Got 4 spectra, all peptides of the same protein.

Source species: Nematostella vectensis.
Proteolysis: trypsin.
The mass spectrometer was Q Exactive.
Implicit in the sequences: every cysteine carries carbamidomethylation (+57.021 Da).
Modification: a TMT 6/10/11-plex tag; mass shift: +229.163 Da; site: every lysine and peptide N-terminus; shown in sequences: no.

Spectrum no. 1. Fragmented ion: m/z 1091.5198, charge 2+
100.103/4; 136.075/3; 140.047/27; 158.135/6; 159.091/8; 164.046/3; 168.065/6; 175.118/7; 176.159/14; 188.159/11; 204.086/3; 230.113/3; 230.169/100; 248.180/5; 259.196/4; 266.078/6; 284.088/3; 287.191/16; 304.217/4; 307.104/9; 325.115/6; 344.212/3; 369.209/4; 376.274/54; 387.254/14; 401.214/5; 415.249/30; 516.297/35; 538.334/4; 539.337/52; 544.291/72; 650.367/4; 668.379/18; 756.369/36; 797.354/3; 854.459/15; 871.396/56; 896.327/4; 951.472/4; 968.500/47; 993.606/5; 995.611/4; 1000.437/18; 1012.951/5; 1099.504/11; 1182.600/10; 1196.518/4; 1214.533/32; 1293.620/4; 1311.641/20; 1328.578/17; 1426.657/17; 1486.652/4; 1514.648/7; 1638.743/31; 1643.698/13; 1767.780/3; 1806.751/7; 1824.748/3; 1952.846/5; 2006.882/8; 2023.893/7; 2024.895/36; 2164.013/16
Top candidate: GQEPDDEVDNWEYK
Probability correct: 99%
Matched peaks:
y1	376.274
y2	539.337
y3	668.379
y4	854.459
y5	968.500
y7	1182.600
y8	1311.641
y9	1426.657
y11	1638.743
y12	1767.780
b1	287.191
b2	415.249
b3	544.291
b5	756.369
b6	871.396
b7	1000.437
b8	1099.504
b9	1214.533
b10	1328.578
b11	1514.648
b12	1643.698
b13	1806.751
y3-H2O	650.367
y5-NH3	951.472
y8-H2O	1293.620
b9-H2O	1196.518
a1	259.196
a2	387.254
a3	516.297
a11	1486.652
imm Y	136.075
imm W	159.091
tag ion	230.169

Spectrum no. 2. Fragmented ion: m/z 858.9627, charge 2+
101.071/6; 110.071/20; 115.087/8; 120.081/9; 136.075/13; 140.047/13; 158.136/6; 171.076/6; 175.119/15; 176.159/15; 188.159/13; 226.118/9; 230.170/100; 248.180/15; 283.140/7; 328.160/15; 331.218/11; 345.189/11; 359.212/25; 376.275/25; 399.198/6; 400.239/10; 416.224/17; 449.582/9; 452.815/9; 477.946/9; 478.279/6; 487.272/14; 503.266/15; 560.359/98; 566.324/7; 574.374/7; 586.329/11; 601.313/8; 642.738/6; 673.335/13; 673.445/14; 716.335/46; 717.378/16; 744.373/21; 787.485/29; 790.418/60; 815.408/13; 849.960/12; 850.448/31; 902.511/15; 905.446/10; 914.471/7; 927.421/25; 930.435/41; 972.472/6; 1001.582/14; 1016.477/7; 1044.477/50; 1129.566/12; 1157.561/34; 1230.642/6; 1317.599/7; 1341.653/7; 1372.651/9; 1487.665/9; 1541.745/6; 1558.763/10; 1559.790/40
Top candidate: EQNDVDNLPSK
Probability correct: 99%
Matched peaks:
y1	376.275
y3	560.359
y4	673.445
y5	787.485
y6	902.511
y7	1001.582
y9	1230.642
b1	359.212
b2	487.272
b3	601.313
b4	716.335
b5	815.408
b6	930.435
b7	1044.477
b8	1157.561
b10	1341.653
a1	331.218
a7	1016.477
a8	1129.566
prec-H2O^2	849.960
prec-NH3^2	850.448
imm Q	101.071
tag ion	230.170

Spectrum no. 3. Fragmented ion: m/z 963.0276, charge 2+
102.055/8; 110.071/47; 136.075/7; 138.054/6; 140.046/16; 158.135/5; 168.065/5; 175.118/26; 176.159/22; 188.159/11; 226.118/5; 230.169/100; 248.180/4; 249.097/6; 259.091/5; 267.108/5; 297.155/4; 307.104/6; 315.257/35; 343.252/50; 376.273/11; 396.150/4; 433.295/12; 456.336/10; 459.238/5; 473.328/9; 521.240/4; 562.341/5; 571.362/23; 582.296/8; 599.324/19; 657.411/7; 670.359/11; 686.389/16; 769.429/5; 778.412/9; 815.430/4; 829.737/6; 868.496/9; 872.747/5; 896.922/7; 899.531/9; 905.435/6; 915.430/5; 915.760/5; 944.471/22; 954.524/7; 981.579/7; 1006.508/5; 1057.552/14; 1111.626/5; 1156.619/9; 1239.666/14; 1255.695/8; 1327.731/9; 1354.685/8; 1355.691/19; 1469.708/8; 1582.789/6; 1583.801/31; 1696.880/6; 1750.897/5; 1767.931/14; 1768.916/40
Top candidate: IIDDEEIVVAPGAAQR
Probability correct: 99%
Matched peaks:
y1	175.118
y6	599.324
y7	670.359
y8	769.429
y9	868.496
y10	981.579
y12	1239.666
y13	1354.685
y14	1469.708
y15	1582.789
b1	343.252
b2	456.336
b3	571.362
b4	686.389
b5	815.430
b6	944.471
b7	1057.552
b8	1156.619
b9	1255.695
y6-NH3	582.296
a1	315.257
int(APG)	226.118
int(APGA)	297.155
imm E	102.055
tag ion	230.169

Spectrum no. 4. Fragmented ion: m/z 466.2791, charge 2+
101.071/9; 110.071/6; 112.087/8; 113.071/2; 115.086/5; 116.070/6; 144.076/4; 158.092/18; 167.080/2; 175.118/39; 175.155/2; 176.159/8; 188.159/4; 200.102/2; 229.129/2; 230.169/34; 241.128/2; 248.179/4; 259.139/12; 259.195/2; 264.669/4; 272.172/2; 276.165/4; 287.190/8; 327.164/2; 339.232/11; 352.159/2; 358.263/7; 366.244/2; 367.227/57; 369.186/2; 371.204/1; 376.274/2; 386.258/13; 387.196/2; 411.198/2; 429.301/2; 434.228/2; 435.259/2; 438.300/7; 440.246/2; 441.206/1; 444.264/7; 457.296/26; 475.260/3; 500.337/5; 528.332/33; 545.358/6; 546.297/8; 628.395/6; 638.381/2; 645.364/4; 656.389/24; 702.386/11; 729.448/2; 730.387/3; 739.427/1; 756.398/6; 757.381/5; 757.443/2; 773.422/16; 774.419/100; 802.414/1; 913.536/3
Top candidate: GVAAQTR
Probability correct: 99%
Matched peaks:
y1	175.118
y2	276.165
y4	475.260
y5	546.297
y6	645.364
b1	287.190
b2	386.258
b3	457.296
b4	528.332
b5	656.389
b6	757.443
y1-NH3	158.092
y2-NH3	259.139
y3-NH3	387.196
y4-H2O^2	229.129
b5-H2O	638.381
b6-H2O	739.427
a1	259.195
a2	358.263
a3	429.301
a4	500.337
a5	628.395
imm Q	101.071
imm R-NH3	112.087
tag ion	230.169

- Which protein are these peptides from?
  Uncharacterized protein (NEMVEDRAFT_v1g197490, A7RI76).

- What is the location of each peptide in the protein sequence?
  EQNDVDNLPSK (334-344), GQEPDDEVDNWEYK (413-426), GVAAQTR (439-445), IIDDEEIVVAPGAAQR (704-719).

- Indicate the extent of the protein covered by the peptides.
  48 out of 937 residues (5%).